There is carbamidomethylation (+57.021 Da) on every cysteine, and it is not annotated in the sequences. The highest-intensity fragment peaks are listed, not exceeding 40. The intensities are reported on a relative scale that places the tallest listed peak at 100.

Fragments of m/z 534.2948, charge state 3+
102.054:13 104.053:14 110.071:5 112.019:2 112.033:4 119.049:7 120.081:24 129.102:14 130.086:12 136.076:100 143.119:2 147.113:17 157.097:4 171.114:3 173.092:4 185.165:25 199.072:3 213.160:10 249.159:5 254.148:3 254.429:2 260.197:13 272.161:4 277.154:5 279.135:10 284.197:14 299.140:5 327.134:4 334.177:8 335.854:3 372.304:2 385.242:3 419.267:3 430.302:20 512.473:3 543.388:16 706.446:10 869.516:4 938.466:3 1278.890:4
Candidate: IVATMSEYYIGIIK
Probability: 99%
Close rivals: -
PTMs: none | Elemental formula: C75H121N15O21S | Share of listed intensity explained: 80% | Cleavages seen: 9 of 13 | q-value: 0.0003 | Protein match: (Fe-S)-binding protein (TPE_1246, S6A3P0) | Neutral mass: 1599.863 Da | Order not shown by the fragments: I1-V2, M5-E7, G11-I12
Peak assignments:
  102.054 imm. E
  104.053 imm. M
  129.102 y(1)-H2O+
  130.086 y(1)-NH3+
  136.076 imm. Y
  143.119 internal VA-CO
  147.113 y(1)+
  171.114 internal VA
  173.092 internal AT
  185.165 a(2)+
  213.160 b(2)+
  249.159 internal YI-CO
  254.148 internal VAT-H2O
  260.197 y(2)+
  272.161 internal VAT
  277.154 internal YI
  284.197 b(3)+
  299.140 internal YY-CO
  327.134 internal YY
  334.177 internal YIG
  385.242 b(4)+
  430.302 y(4)+
  543.388 y(5)+
  706.446 y(6)+
  869.516 y(7)+

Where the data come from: Sample details: organism: Treponema pedis; material: cell pellet. The protein sample was treated with trypsin for digestion. For these measurements the instrument was Q Exactive.